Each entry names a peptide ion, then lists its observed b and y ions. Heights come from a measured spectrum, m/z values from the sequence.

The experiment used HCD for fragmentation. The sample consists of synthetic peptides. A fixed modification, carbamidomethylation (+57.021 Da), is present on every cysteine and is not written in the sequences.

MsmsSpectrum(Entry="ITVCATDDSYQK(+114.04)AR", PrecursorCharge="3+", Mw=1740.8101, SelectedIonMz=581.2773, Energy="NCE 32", ions={
    175.119: (24, "y1"),
    215.139: (92, "b2"),
    246.156: (33, "y2"),
    308.680: (3, "y4(2+)"),
    390.212: (6, "y5(2+)"),
    433.728: (3, "y6(2+)"),
    474.238: (3, "b4"),
    488.294: (68, "y3"),
    491.241: (3, "y7(2+)"),
    548.755: (4, "y8(2+)"),
    616.353: (100, "y4"),
    634.797: (7, "y10(2+)"),
    714.812: (29, "y11(2+)"),
    761.350: (2, "b7"),
    764.346: (4, "y12(2+)"),
    779.416: (39, "y5"),
    814.870: (2, "y13(2+)"),
    866.448: (40, "y6"),
    876.377: (3, "b8"),
    981.475: (30, "y7"),
    1096.502: (43, "y8"),
    1197.549: (56, "y9"),
    1268.587: (37, "y10"),
    1428.617: (11, "y11")
})

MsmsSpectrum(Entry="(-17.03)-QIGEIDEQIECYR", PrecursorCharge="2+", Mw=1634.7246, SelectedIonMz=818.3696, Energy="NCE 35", ions={
    175.119: (34, "y1"),
    225.123: (18, "b2"),
    282.145: (10, "b3"),
    338.182: (21, "y2"),
    411.187: (55, "b4"),
    498.213: (54, "y3"),
    499.224: (6, "y7(2+)"),
    524.271: (16, "b5"),
    627.255: (66, "y4"),
    639.298: (3, "b6"),
    740.340: (49, "y5"),
    868.398: (40, "y6"),
    997.441: (48, "y7"),
    1112.468: (100, "y8"),
    1225.552: (34, "y9")
})

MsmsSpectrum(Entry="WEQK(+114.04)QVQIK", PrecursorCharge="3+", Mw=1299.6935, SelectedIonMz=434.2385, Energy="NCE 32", ions={
    147.113: (90, "y1"),
    244.166: (4, "y4(2+)"),
    260.197: (72, "y2"),
    316.129: (31, "b2"),
    343.666: (7, "b4(2+)"),
    388.255: (49, "y3"),
    429.264: (9, "y6(2+)"),
    444.188: (31, "b3"),
    487.324: (100, "y4"),
    615.382: (56, "y5"),
    686.326: (6, "b4"),
    814.384: (5, "b5"),
    857.520: (8, "y6")
})